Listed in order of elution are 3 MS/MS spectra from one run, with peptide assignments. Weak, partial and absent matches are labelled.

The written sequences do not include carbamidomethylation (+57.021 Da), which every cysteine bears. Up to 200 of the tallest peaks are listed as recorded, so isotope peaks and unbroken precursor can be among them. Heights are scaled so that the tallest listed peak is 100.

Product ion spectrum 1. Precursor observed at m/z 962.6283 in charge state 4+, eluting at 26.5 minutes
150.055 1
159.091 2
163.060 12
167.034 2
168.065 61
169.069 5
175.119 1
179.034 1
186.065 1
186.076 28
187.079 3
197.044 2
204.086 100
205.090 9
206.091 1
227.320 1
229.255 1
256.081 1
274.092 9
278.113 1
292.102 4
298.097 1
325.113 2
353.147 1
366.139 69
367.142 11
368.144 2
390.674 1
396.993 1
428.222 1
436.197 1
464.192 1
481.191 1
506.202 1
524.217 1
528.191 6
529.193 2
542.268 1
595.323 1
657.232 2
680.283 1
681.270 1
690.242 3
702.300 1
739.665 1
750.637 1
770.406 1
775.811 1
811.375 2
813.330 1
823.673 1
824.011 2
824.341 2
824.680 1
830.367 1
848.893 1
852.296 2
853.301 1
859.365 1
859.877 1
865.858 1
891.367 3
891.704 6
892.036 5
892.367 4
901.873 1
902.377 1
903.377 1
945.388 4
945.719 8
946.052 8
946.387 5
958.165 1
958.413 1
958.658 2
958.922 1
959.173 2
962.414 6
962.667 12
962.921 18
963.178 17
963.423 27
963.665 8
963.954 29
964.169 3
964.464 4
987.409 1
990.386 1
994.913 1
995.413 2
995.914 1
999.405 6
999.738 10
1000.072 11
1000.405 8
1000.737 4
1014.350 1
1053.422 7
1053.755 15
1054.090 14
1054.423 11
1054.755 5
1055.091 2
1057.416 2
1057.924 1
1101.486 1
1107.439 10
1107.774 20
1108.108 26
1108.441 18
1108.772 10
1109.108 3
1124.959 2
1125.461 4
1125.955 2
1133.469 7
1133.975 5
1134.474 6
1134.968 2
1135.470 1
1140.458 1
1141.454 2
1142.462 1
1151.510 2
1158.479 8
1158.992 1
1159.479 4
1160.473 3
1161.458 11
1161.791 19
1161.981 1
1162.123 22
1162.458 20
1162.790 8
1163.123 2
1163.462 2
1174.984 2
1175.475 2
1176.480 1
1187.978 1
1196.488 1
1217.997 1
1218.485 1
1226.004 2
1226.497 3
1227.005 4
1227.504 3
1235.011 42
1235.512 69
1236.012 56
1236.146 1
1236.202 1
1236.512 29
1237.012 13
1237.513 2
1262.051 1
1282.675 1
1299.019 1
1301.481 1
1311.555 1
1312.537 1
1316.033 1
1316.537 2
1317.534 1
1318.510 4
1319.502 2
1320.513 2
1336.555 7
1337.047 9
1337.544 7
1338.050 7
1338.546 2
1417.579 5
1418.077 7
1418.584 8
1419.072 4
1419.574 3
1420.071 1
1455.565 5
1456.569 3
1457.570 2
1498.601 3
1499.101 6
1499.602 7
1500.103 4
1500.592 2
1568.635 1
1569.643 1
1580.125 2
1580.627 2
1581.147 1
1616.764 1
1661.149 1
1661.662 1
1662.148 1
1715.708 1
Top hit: YNWSFIHCPACQCNGHSK, glycosylated (about 1582 Da of glycan, composition uncertain) - highly likely
Ions assigned: 159.091 W immonium, 168.065 HexNAc-2H2O oxonium, 169.069 HexNAc-2H2O oxonium 13C, 186.076 HexNAc-H2O oxonium, 187.079 HexNAc-H2O oxonium 13C, 204.086 HexNAc oxonium, 205.090 HexNAc oxonium 13C, 206.091 HexNAc oxonium 13C2, 278.113 b2, 298.097 int(HC), 366.139 HexHexNAc oxonium, 367.142 HexHexNAc oxonium 13C, 368.144 HexHexNAc oxonium 13C2, 428.222 y4, 528.191 Hex2HexNAc oxonium, 529.193 Hex2HexNAc oxonium 13C, 811.375 b6, 813.330 y7-NH3, 823.673 Y1^3, 824.011 Y1^3 13C, 824.341 Y1^3 13C2, 824.680 Y1^3 13C3, 891.367 Y2^3, 891.704 Y2^3 13C, 892.036 Y2^3 13C2, 892.367 Y2^3 13C3, 901.873 y15^2, 902.377 y15^2 13C, 945.388 Y3^3, 945.719 Y3^3 13C, 946.052 Y3^3 13C2, 946.387 Y3^3 13C3, 990.386 y8, 994.913 y16^2, 995.413 y16^2 13C, 995.914 y16^2 13C2, 999.405 Y4^3, 999.738 Y4^3 13C, 1000.072 Y4^3 13C2, 1000.405 Y4^3 13C3, 1053.422 Y5^3, 1053.755 Y5^3 13C, 1054.090 Y5^3 13C2, 1054.423 Y5^3 13C3, 1133.469 Y0^2, 1133.975 Y0^2 13C, 1134.474 Y0^2 13C2, 1134.968 Y0^2 13C3, 1140.458 y10-H2O, 1141.454 y10-NH3, 1142.462 y10-NH3 13C, 1158.479 y10, 1159.479 y10 13C, 1160.473 y10 13C2, 1235.011 Y1^2, 1235.512 Y1^2 13C, 1236.012 Y1^2 13C2, 1236.512 Y1^2 13C3, 1318.510 y11, 1319.502 y11 13C, 1320.513 y11 13C2, 1336.555 Y2^2, 1337.047 Y2^2 13C, 1337.544 Y2^2 13C2, 1338.050 Y2^2 13C3, 1417.579 Y3^2, 1418.077 Y3^2 13C, 1418.584 Y3^2 13C2, 1455.565 y12, 1456.569 y12 13C, 1457.570 y12 13C2, 1498.601 Y4^2, 1499.101 Y4^2 13C, 1499.602 Y4^2 13C2, 1500.103 Y4^2 13C3, 1568.635 y13, 1569.643 y13 13C

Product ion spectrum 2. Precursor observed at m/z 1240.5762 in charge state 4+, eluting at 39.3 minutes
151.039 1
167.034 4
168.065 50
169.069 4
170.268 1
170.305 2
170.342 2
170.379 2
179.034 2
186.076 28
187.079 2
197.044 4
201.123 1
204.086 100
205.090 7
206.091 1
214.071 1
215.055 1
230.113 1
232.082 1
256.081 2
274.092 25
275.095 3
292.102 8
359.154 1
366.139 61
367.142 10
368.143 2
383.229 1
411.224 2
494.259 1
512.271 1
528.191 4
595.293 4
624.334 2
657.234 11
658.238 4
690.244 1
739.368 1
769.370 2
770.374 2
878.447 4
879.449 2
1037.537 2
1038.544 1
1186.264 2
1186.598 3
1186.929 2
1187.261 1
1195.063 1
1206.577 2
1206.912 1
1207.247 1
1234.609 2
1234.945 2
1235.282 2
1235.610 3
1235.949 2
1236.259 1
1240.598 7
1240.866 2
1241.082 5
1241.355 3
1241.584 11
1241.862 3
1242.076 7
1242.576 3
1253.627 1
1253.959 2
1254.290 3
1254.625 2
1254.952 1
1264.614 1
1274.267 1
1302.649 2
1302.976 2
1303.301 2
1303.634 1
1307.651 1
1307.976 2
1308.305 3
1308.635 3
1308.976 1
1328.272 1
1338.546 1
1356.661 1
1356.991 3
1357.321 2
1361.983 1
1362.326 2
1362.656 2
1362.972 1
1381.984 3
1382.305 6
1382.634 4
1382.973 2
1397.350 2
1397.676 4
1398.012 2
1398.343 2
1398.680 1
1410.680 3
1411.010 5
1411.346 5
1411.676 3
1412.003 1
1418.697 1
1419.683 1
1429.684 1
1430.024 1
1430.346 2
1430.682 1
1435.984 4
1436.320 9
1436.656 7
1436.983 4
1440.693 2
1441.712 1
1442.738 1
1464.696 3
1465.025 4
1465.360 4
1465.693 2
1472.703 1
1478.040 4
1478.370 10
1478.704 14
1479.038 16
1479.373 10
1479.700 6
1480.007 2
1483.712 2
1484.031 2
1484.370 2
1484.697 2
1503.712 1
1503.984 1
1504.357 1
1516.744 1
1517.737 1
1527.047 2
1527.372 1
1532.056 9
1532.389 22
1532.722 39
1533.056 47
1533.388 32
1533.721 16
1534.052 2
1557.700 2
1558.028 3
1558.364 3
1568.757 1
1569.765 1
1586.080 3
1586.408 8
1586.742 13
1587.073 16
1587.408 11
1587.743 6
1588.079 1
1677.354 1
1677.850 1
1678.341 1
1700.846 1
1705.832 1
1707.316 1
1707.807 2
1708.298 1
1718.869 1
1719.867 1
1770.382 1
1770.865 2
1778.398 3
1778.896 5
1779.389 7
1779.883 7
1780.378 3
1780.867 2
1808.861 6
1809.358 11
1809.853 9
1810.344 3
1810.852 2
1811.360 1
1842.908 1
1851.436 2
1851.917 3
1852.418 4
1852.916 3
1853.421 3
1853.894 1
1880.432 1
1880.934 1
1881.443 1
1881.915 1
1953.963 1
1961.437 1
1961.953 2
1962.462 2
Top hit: unidentified

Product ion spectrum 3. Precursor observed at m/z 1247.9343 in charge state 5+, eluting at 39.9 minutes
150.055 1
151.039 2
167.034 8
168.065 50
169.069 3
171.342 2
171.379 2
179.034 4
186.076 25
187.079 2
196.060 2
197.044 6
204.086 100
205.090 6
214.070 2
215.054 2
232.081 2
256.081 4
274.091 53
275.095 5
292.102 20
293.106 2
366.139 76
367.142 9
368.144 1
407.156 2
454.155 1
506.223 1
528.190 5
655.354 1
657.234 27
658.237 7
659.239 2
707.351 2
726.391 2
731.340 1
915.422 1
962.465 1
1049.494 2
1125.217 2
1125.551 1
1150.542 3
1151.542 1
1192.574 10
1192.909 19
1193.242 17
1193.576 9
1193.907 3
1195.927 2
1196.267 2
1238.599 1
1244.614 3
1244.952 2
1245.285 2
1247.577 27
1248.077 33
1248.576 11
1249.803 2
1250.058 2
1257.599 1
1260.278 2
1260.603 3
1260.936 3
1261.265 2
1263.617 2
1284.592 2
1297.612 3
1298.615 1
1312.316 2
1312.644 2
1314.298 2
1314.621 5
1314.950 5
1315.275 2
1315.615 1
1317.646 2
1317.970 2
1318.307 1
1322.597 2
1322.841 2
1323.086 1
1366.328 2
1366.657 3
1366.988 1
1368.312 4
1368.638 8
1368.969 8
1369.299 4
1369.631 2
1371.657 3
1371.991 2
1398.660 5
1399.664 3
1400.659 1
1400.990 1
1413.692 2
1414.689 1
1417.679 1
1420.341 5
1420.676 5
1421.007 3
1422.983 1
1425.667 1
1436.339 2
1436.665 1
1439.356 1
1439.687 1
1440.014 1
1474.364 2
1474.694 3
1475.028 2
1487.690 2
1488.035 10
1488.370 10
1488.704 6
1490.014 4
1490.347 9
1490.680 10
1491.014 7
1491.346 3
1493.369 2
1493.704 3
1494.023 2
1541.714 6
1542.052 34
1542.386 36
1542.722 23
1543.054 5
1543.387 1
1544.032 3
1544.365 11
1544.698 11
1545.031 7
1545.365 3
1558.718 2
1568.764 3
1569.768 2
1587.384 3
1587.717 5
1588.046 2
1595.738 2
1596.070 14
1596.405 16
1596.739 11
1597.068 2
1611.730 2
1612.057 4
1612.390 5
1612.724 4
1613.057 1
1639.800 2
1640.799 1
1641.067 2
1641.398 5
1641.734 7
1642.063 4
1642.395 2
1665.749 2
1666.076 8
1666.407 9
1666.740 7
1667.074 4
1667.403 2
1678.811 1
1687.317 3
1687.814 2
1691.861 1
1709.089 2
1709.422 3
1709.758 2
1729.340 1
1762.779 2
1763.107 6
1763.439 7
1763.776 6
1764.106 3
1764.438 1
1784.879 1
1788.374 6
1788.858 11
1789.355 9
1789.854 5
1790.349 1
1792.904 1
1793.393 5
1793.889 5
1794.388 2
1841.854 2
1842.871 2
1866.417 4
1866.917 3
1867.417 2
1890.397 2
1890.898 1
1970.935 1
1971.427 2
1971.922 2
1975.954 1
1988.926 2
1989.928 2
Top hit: FSLLGHASISCTVEN(HexNAc5Hex6NeuAc3)ETIGVWRPSPPTCEK with an M+2 precursor - highly likely
Ions assigned: 168.065 HexNAc-2H2O oxonium, 169.069 HexNAc-2H2O oxonium 13C, 186.076 HexNAc-H2O oxonium, 187.079 HexNAc-H2O oxonium 13C, 204.086 HexNAc oxonium, 205.090 HexNAc oxonium 13C, 274.091 NeuAc-H2O oxonium, 275.095 NeuAc-H2O oxonium 13C, 292.102 NeuAc oxonium, 293.106 NeuAc oxonium 13C, 366.139 HexHexNAc oxonium, 367.142 HexHexNAc oxonium 13C, 368.144 HexHexNAc oxonium 13C2, 528.190 Hex2HexNAc oxonium, 655.354 b6, 657.234 HexHexNAcNeuAc oxonium, 658.237 HexHexNAcNeuAc oxonium 13C, 659.239 HexHexNAcNeuAc oxonium 13C2, 707.351 y12^2, 726.391 b7, 731.340 y6, 915.422 y8, 1192.574 Y1^3, 1192.909 Y1^3 13C, 1193.242 Y1^3 13C2, 1193.576 Y1^3 13C3, 1257.599 y10, 1260.278 Y2^3, 1260.603 Y2^3 13C, 1260.936 Y2^3 13C2, 1261.265 Y2^3 13C3, 1314.298 Y3^3, 1314.621 Y3^3 13C, 1314.950 Y3^3 13C2, 1315.275 Y3^3 13C3, 1368.312 Y4^3, 1368.638 Y4^3 13C, 1368.969 Y4^3 13C2, 1369.299 Y4^3 13C3, 1413.692 y12, 1414.689 y12 13C, 1788.374 Y1^2, 1970.935 Y3^2, 1971.427 Y3^2 13C, 1971.922 Y3^2 13C2

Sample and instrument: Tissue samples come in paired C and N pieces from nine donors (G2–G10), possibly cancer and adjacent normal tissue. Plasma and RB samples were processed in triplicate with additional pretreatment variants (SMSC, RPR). Sample conditions: material: plasma. Enzyme used for proteolysis: trypsin. For these spectra the fragmentation method was HCD.